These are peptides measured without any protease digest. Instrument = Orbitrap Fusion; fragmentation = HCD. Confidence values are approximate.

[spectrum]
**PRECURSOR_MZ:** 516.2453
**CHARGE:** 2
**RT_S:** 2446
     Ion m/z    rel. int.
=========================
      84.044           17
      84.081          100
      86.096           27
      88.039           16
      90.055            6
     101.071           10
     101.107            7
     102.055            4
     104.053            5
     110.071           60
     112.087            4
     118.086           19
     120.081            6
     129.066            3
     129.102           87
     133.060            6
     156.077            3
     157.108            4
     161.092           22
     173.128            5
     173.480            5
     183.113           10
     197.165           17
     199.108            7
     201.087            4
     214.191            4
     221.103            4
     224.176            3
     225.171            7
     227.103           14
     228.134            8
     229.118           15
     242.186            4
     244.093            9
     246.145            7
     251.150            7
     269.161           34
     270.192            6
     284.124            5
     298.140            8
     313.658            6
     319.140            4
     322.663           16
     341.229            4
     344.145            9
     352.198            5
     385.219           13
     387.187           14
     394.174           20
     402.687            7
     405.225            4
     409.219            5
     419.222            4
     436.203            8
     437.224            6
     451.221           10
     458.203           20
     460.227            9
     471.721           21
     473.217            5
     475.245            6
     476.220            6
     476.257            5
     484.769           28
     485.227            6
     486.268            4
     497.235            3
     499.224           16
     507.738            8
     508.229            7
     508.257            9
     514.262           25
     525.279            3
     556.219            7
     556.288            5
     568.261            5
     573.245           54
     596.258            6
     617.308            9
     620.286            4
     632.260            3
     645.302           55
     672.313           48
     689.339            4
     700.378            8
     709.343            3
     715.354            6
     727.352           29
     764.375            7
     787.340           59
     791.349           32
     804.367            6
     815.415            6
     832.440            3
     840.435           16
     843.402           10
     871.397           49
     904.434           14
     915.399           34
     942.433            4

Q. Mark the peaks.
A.
  90.06 y1 +A
  161.09 y2 +A
  387.19 y4 +PE
  270.19 b2 +RI
  385.22 b3 +D
  514.26 b4 +E
  645.30 b5 +M
  871.40 b7 +PE
  436.20 b7(2+)
  942.43 b8 +A
  471.72 b8(2+)
  497.24 b4-NH3
  486.27 a4
  617.31 a5
  843.40 a7
  84.04 imm(E-H2O)
  86.10 imm(L/I)
  88.04 imm(D)
  102.06 imm(E)
  104.05 imm(M)
  112.09 imm(R-NH3)

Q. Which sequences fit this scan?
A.
1. RIDEMPEAA [0.99]
Probably co-isolated: KIGNFGM(+15.99)HL (2+, m/z 516.77): b2 242.19, y2 269.16, y4 473.22, y5 620.29, b7 764.38, y7 791.35, y8 904.43